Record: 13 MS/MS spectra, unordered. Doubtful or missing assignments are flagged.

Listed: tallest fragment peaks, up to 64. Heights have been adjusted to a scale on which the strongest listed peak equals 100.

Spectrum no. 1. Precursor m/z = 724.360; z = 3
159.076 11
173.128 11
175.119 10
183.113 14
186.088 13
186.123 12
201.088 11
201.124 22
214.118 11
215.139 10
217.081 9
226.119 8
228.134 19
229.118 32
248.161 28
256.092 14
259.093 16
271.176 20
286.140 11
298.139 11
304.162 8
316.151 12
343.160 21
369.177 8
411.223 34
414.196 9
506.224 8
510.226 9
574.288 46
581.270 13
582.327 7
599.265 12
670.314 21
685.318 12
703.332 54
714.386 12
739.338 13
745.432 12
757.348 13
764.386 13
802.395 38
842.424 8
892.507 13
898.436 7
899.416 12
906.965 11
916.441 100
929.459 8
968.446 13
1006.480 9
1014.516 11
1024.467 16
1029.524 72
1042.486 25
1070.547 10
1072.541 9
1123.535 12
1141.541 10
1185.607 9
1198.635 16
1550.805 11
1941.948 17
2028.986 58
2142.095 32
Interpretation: AGGLDGGAASLDGVINVEYYTK as its M+1 isotope
Confidence: confident
Identified fragments: 159.076: int(AS); 173.128: int(SL-CO); 183.113: int(SL-H2O); 186.088: b3+; 186.123: int(NV-CO); 201.124: int(SL); 214.118: int(NV); 228.134: int(IN); 229.118: int(LD); 248.161: y2+; 286.140: int(GLD); 298.139: int(SLD-H2O); 316.151: int(SLD); 343.160: y5-H2O++; 411.223: y3+; 414.196: b5+; 506.224: int(NVEY); 510.226: b7-H2O+; 574.288: y4+; 581.270: b8-H2O+; 670.314: b9+; 685.318: y5-H2O+; 703.332: y5+; 739.338: b10-H2O+; 757.348: b10+; 802.395: y6+; 898.436: y7-H2O+; 899.416: y7-NH3+; 916.441: y7+; 1024.467: b13-H2O+; 1029.524: y8+; 1042.486: b13+; 1123.535: b14-H2O+; 1141.541: b14+; 1185.607: y10+

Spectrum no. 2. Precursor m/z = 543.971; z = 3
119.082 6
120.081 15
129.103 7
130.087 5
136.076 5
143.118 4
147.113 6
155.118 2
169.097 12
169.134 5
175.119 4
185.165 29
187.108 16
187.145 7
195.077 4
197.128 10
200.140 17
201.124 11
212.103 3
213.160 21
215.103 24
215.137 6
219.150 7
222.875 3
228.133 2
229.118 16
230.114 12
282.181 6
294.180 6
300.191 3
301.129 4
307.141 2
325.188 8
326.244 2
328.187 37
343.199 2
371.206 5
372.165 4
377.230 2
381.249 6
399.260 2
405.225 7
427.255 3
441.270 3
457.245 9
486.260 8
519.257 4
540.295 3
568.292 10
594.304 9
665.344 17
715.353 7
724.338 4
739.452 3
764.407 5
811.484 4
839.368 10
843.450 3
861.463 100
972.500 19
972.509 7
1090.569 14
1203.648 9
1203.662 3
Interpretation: VDLVLTQPVAHYFK
Confidence: confident
Identified fragments: 120.081: immonium F; 129.103: y1-H2O+; 130.087: y1-NH3+; 136.076: immonium Y; 147.113: y1+; 169.134: int(PV-CO); 185.165: int(LV-CO); 187.108: a2+; 187.145: int(LT-CO); 197.128: int(PV); 201.124: int(DL-CO); 212.103: int(TQ-H2O); 213.160: int(LV); 215.103: b2+; 215.137: int(LT); 229.118: int(DL); 230.114: int(TQ); 294.180: y2+; 300.191: a3+; 301.129: int(HY); 325.188: int(QPV); 326.244: int(LVL); 328.187: b3+; 343.199: int(LTQ); 372.165: int(AHY); 399.260: a4+; 405.225: int(PVAH); 427.255: b4+; 441.270: int(DLVL); 457.245: y3+; 568.292: int(PVAHY); 594.304: y4+; 665.344: y5+; 715.353: int(PVAHYF); 764.407: y6+; 861.463: y7+; 972.500: y8-NH3+; 1090.569: y9+; 1203.648: y10+

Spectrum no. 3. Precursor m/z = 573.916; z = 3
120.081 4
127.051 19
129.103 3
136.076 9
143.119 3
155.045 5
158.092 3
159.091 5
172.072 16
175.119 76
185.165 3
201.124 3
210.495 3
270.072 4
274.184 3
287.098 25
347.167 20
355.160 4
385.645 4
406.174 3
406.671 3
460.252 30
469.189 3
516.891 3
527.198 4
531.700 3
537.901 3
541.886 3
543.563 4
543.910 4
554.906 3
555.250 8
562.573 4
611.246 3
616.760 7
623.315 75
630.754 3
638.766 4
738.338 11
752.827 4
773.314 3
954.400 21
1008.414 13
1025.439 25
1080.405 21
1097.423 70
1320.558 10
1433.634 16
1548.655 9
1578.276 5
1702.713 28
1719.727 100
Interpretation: GNDIVC[+57.0215]TAIDYLGDR + a calcium ion in place of two protons (+37.947 Da) (site open)
Confidence: fairly confident
Identified fragments: 136.076: immonium Y; 155.045: b2-NH3+; 158.092: y1-NH3+; 172.072: b2+; 175.119: y1+; 270.072: b3-NH3+; 287.098: b3+; 347.167: y3+; 460.252: y4+; 516.891: y13+++; 554.906: y14+++; 611.246: y10++; 623.315: y5+; 1080.405: b10-NH3+; 1097.423: b10+; 1320.558: y11+; 1433.634: y12+; 1548.655: y13+; 1719.727: precursor+

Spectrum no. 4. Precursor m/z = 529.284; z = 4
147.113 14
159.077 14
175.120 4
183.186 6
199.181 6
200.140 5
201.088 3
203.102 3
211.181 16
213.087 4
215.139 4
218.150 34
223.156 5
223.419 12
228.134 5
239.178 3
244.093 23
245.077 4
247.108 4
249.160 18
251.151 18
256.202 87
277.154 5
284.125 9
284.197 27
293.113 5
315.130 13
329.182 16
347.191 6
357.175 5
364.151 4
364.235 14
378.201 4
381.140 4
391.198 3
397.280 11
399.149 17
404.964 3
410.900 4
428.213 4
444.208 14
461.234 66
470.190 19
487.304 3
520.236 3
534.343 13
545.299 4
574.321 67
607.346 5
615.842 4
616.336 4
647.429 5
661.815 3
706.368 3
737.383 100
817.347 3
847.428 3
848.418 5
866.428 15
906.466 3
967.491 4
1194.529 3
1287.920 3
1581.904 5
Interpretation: [+57.0215]-IILHLKDEQTEYLNEAK
Confidence: leaning
Identified fragments: 147.113: y1+; 200.140: y2-H2O+; 201.088: int(EA); 218.150: y2+; 223.156: int(LH-CO); 228.134: int(LN); 244.093: int(NE); 245.077: int(DE); 249.160: int(YL-CO); 251.151: int(LH); 256.202: a2+; 277.154: int(YL); 284.197: b2+; 293.113: int(EY); 315.130: int(NEA); 329.182: y3-H2O+; 347.191: y3+; 357.175: int(LNE); 364.235: int(ILH); 391.198: int(YLN); 397.280: b3+; 428.213: int(LNEA); 444.208: y4-NH3+; 461.234: y4+; 534.343: b4+; 574.321: y5+; 615.842: b10-H2O++; 616.336: b10-NH3++; 647.429: b5+; 737.383: y6+; 848.418: y7-H2O+; 866.428: y7+

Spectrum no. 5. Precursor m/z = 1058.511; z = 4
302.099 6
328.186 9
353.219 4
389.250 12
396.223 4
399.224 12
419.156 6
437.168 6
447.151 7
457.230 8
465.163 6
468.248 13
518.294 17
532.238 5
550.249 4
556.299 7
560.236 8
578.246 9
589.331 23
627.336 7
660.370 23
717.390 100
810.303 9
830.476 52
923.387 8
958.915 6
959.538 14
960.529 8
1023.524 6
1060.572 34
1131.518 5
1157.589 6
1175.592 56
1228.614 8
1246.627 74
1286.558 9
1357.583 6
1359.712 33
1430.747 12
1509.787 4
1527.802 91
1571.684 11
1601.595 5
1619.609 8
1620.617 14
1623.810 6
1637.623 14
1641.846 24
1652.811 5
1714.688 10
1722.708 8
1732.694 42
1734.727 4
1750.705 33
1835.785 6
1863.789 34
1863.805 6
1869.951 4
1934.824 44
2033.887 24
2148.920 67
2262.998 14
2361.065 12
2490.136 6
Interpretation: EGDYIC[+57.0215]EC[+57.0215]VHETGSLIAVDLVEVNPALADTEIGAAETIR as its M+1 isotope
Confidence: confident
Identified fragments: 302.099: b3+; 328.186: int(VDL); 353.219: int(PALA); 389.250: y3+; 396.223: int(NPAL); 399.224: int(IAVD); 437.168: a4+; 447.151: b4-H2O+; 457.230: int(DLVE); 465.163: b4+; 468.248: int(PALAD); 518.294: y4+; 550.249: a5+; 560.236: b5-H2O+; 578.246: b5+; 589.331: y5+; 660.370: y6+; 717.390: y7+; 810.303: b14-H2O++; 830.476: y8+; 923.387: b16-H2O++; 958.915: b17-H2O++; 1060.572: y10+; 1157.589: y11-H2O+; 1175.592: y11+; 1228.614: y12-H2O+; 1246.627: y12+; 1359.712: y13+; 1430.747: y14+; 1509.787: y15-H2O+; 1527.802: y15+; 1619.609: b14-H2O+; 1620.617: b14-H2O+ isotope; 1637.623: b14+; 1641.846: y16+; 1722.708: a15+; 1732.694: b15-H2O+; 1750.705: b15+; 1835.785: a16+; 1863.789: b16+; 1869.951: y18+; 1934.824: b17+; 2033.887: b18+; 2148.920: b19+; 2361.065: b21+; 2490.136: b22+

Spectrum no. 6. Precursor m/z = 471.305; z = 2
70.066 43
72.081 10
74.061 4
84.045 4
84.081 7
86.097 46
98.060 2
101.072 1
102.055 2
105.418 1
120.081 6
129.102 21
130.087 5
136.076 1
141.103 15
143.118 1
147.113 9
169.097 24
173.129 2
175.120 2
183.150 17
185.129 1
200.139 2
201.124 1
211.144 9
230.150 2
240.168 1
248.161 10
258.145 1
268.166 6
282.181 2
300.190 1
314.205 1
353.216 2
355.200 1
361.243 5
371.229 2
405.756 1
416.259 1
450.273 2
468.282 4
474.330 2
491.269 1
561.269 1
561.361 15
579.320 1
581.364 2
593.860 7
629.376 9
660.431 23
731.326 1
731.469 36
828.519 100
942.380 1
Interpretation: LPAVSLLTK
Confidence: confident
Identified fragments: 70.066: immonium P; 72.081: immonium V; 74.061: immonium T; 84.081: immonium K-NH3; 86.097: immonium L/I; 129.102: y1-H2O+; 130.087: y1-NH3+; 141.103: int(PA-CO); 147.113: y1+; 169.097: int(PA); 173.129: int(SL-CO); 183.150: a2+; 201.124: int(SL); 211.144: b2+; 230.150: y2-H2O+; 248.161: y2+; 258.145: int(AVS); 268.166: int(PAV); 282.181: b3+; 300.190: int(VSL); 314.205: int(SLL); 355.200: int(PAVS); 361.243: y3+; 371.229: int(AVSL); 405.756: y8-H2O++; 450.273: b5-H2O+; 468.282: b5+; 474.330: y4+; 561.361: y5+; 581.364: b6+; 660.431: y6+; 731.469: y7+; 828.519: y8+

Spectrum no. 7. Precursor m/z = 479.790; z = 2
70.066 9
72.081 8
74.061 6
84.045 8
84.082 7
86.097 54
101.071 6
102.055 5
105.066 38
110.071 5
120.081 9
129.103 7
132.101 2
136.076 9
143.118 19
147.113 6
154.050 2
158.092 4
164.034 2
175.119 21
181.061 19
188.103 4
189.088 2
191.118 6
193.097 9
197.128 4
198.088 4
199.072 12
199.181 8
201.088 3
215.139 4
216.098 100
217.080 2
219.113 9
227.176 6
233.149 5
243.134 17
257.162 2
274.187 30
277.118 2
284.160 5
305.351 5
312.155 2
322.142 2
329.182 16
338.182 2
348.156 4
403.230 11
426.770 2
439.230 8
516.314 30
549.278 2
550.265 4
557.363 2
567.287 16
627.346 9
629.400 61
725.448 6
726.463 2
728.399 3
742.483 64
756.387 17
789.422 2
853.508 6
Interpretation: SQILIEVR as its M+1 isotope
Confidence: confident
Identified fragments: 72.081: immonium V; 84.045: immonium E-H2O; 86.097: immonium L/I; 101.071: immonium Q; 102.055: immonium E; 158.092: y1-NH3+; 175.119: y1+; 188.103: a2+; 198.088: b2-H2O+; 199.072: b2-NH3+; 199.181: int(IL-CO); 215.139: int(IE-CO); 216.098: b2+; 227.176: int(IL); 243.134: int(IE); 257.162: y2-NH3+; 274.187: y2+; 312.155: b3-NH3+; 329.182: b3+; 403.230: y3+; 426.770: y7-H2O++; 516.314: y4+; 629.400: y5+; 742.483: y6+; 853.508: y7-NH3+

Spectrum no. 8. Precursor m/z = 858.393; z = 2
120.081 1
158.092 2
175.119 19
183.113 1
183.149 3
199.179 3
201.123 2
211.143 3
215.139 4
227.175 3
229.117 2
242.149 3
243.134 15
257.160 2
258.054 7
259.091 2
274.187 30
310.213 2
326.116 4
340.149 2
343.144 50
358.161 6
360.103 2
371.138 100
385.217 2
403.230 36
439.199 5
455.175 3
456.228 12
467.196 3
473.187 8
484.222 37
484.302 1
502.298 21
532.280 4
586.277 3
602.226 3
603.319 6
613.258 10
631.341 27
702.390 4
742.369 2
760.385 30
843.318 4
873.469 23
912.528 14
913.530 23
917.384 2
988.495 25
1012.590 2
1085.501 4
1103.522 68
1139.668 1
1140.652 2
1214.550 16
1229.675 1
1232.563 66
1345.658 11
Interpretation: C[+57.0215]N[-17.0265]LLEDDLEEVEVR
Confidence: leaning
Identified fragments: 158.092: y1-NH3+; 175.119: y1+; 199.179: int(LL-CO); 201.123: int(DL-CO); 215.139: int(LE-CO); 227.175: int(LL); 229.117: int(DL); 243.134: int(LE); 257.160: y2-NH3+; 258.054: b2+; 259.091: int(EE); 274.187: y2+; 340.149: int(LED-H2O); 343.144: a3+; 358.161: int(LED); 360.103: int(EDD); 371.138: b3+; 385.217: y3-H2O+; 403.230: y3+; 456.228: a4+; 467.196: b4-NH3+; 473.187: int(LEDD); 484.222: b4+; 502.298: y4+; 631.341: y5+; 742.369: y6-H2O+; 760.385: y6+; 843.318: b7+; 873.469: y7+; 988.495: y8+; 1103.522: y9+; 1214.550: y10-H2O+; 1232.563: y10+; 1345.658: y11+

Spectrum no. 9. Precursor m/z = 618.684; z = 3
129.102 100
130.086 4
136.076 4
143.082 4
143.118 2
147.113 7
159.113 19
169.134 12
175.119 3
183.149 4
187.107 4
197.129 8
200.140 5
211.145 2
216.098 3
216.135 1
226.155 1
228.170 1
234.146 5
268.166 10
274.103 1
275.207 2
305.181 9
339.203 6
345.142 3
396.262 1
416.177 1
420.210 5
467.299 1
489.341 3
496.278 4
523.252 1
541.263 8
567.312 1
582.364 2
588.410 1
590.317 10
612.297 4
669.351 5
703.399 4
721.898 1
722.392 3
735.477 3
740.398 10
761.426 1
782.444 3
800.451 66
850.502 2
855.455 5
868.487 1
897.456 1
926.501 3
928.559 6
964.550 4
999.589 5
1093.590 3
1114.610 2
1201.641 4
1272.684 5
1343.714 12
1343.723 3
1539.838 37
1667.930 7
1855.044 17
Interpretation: SVKPVAASDAKPLGLDASK
Confidence: confident
Identified fragments: 129.102: y1-H2O+; 130.086: y1-NH3+; 143.082: int(AA); 147.113: y1+; 159.113: a2+; 169.134: int(PV-CO); 183.149: int(PL-CO); 187.107: b2+; 197.129: int(PV); 200.140: int(AK); 211.145: int(PL); 216.135: y2-H2O+; 226.155: int(KP); 228.170: int(VK); 234.146: y2+; 268.166: int(PVA); 274.103: int(ASD); 305.181: y3+; 339.203: int(PVAA); 345.142: int(AASD); 396.262: int(KPVA); 420.210: y4+; 496.278: int(PLGLD); 541.263: int(PVAASD); 567.312: b12-H2O++; 582.364: b6+; 590.317: y6+; 703.399: y7+; 721.898: y15++; 761.426: y16-H2O++; 782.444: y8-H2O+; 800.451: y8+; 855.455: b9+; 926.501: b10+; 928.559: y9+; 999.589: y10+; 1114.610: y11+; 1201.641: y12+; 1272.684: y13+; 1343.714: y14+; 1539.838: y16+; 1667.930: y17+

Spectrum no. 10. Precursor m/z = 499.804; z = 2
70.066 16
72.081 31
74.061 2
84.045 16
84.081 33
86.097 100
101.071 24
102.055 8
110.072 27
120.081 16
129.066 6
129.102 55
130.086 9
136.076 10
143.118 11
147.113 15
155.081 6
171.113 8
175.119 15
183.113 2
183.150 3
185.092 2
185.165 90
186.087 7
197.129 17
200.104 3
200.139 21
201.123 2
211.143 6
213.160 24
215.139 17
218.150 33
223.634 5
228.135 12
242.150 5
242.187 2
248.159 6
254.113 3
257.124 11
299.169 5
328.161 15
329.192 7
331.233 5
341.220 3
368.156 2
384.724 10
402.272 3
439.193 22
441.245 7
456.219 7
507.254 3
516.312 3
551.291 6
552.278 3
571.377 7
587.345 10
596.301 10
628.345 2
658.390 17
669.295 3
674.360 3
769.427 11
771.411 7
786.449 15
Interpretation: LVQAANAIKA
Confidence: confident
Identified fragments: 72.081: immonium V; 84.045: immonium Q-NH3; 84.081: immonium K-NH3; 86.097: immonium L/I; 101.071: immonium Q; 185.165: a2+; 200.139: y2-H2O+; 201.123: y2-NH3+; 213.160: b2+; 218.150: y2+; 257.124: int(AAN); 299.169: int(VQA); 328.161: int(AANA); 331.233: y3+; 341.220: b3+; 402.272: y4+; 516.312: y5+; 587.345: y6+; 658.390: y7+; 769.427: y8-NH3+; 786.449: y8+

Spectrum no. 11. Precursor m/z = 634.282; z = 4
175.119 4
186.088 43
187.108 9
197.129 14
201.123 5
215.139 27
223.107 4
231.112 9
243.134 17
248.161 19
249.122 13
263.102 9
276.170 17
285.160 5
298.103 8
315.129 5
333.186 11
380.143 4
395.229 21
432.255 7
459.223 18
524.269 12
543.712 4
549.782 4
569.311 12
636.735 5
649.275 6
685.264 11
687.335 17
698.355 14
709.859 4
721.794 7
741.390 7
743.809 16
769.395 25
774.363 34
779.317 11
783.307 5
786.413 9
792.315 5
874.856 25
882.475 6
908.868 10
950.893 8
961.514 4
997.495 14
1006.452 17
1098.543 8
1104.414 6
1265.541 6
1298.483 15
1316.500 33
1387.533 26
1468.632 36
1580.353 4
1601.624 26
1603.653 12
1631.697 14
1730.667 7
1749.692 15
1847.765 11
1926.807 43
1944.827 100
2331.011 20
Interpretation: GQEFKPVFDVAPDYESYEFTK with a calcium ion in place of two protons (+37.947 Da) (unlocalised)
Confidence: fairly confident
Identified fragments: 186.088: b2+; 197.129: int(PV); 231.112: int(FT-H2O); 248.161: y2+; 249.122: int(FT); 263.102: int(FD); 276.170: int(FK); 298.103: b3-NH3+; 315.129: b3+; 380.143: int(YES); 395.229: y3+; 459.223: int(PVFD); 524.269: y4+; 685.264: y11-H2O++; 687.335: b6+; 743.809: y12++; 769.395: b7-NH3+; 774.363: y6+; 786.413: b7+; 792.315: y13-H2O++; 874.856: y14++; 1298.483: y10-H2O+; 1316.500: y10+; 1387.533: y11+; 1468.632: b13+; 1601.624: y13+; 1631.697: b14+; 1730.667: y14-H2O+; 1847.765: b16+; 1926.807: y16-H2O+; 1944.827: y16+; 2331.011: y19-H2O+

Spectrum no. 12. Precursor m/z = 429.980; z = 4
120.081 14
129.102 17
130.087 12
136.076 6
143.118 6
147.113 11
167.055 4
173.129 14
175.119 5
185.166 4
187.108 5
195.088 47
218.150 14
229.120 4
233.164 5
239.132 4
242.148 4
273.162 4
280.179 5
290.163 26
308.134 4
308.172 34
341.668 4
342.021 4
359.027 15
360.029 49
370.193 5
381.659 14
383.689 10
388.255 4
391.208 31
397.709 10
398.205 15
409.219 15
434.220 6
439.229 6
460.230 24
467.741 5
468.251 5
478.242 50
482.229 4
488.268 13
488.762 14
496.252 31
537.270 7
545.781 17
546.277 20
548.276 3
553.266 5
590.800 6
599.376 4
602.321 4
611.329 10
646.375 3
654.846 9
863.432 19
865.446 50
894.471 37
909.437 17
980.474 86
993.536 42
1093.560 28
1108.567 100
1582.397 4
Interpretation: no reliable match

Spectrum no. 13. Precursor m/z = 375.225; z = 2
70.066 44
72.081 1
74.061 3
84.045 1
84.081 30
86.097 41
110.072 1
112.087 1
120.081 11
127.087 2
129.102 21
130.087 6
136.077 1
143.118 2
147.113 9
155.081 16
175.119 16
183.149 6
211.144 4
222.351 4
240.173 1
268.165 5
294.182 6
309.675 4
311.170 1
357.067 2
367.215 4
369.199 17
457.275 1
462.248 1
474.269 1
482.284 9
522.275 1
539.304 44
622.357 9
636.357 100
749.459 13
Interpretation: IPGIGHR
Confidence: confident
Identified fragments: 70.066: immonium P; 86.097: immonium L/I; 110.072: immonium H; 112.087: immonium R-NH3; 127.087: int(PG-CO); 155.081: int(PG); 175.119: y1+; 183.149: a2+; 211.144: b2+; 240.173: a3+; 268.165: b3+; 369.199: y3+; 462.248: int(PGIGH); 482.284: y4+; 522.275: y5-NH3+; 539.304: y5+; 636.357: y6+

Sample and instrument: The sample originates from Verticillium dahliae JR2. The digestion used trypsin. Spectra from Q Exactive HF. Peaks come from MaxQuant's processed lists, in which most multiply charged fragments are given as 1+.